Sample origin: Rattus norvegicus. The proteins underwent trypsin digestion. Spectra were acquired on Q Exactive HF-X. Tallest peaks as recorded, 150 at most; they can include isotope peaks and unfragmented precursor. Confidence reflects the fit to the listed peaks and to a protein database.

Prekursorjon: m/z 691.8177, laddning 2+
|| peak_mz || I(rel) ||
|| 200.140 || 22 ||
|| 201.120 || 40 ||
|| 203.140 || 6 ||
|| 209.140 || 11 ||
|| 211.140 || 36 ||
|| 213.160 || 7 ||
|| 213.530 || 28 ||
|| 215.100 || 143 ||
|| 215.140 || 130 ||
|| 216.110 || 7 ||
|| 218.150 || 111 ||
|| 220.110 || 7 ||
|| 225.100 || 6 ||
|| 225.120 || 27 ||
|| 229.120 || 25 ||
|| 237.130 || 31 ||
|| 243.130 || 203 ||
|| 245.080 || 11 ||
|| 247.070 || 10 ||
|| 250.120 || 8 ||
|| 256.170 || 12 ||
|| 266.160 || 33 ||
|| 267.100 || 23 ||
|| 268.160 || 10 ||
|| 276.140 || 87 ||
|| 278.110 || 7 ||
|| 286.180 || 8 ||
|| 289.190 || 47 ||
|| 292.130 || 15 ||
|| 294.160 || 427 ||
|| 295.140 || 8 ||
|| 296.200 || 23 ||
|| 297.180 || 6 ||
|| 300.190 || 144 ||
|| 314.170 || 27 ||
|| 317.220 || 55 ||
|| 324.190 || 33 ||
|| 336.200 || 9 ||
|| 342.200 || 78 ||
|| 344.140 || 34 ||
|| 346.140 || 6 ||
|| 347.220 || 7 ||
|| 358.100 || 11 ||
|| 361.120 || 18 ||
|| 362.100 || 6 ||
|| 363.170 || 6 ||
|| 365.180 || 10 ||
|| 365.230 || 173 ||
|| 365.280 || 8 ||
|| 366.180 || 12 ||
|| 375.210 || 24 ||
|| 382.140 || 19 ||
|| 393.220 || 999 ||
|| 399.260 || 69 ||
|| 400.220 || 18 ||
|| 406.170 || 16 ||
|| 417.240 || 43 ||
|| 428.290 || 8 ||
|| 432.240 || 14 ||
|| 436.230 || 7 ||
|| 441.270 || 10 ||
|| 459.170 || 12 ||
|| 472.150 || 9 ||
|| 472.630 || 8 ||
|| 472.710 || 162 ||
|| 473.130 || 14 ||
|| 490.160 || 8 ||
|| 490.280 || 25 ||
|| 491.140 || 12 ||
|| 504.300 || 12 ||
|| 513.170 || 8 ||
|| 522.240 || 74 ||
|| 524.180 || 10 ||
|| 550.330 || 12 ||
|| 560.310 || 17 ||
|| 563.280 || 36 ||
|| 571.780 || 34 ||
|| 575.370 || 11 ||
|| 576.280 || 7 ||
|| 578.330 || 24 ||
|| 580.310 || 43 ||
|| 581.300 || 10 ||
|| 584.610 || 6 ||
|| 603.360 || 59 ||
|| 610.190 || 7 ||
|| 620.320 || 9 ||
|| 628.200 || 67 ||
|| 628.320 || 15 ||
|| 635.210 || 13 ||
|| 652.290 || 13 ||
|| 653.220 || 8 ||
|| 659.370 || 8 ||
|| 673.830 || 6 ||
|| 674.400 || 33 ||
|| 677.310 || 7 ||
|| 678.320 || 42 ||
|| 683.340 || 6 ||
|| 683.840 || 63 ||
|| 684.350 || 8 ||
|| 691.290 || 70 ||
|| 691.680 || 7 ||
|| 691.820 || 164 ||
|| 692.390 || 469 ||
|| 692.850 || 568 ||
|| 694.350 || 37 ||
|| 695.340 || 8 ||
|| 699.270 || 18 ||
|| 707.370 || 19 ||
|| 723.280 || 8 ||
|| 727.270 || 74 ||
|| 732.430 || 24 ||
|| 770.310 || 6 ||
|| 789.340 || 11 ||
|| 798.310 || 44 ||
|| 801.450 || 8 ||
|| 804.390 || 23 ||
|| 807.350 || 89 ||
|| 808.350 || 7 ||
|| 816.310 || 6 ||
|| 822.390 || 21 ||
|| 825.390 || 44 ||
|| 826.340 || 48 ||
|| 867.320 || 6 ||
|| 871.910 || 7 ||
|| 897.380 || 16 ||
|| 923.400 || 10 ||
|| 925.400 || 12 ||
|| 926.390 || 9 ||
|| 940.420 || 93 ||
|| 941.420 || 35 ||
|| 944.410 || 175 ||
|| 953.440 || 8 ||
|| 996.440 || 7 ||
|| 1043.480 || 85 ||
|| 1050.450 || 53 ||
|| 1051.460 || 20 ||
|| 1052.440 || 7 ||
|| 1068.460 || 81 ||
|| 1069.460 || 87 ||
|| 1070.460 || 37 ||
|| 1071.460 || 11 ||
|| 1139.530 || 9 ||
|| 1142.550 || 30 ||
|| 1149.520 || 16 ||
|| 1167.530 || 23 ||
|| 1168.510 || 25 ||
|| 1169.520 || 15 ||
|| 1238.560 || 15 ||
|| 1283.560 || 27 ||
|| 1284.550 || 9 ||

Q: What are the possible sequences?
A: VDVEDMNYQAAK
How sure: 99%

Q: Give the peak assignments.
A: prec++ 691.820; b(2)+ 215.100; y(2)+ 218.150; y(8)+ 940.420; y(9)+ 1069.460; y(3)+ 289.190; y(7)+ 825.390; y(5)+ 580.310; y(4)+ 417.240; y(2)-NH3+ 201.120; y(6)+ 694.350; y(9)+ M+1 1070.460; y(5)-NH3+ 563.280; y(8)+ M+1 941.420; y(11)+ 1283.560; b(3)+ 314.170; y(10)+ 1168.510; y(2)-H2O+ 200.140; y(4)-NH3+ 400.220; y(10)+ M+1 1169.520; y(9)+ M+2 1071.460; y(8)-NH3+ 923.400; a(3)+ 286.180; y(9)-NH3+ 1052.440

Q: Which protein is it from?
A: Long-chain-fatty-acid--CoA ligase 1 (Acsl1, P18163), residues 493 to 504.

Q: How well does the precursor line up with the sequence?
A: By calculation the m/z is 691.8165, which means an error of +1.8 ppm.

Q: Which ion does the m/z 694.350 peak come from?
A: Identity of m/z 694.350: y(6)+ - the last 6 residues (NYQAAK), charge 1+.

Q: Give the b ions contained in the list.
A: b2 and b3.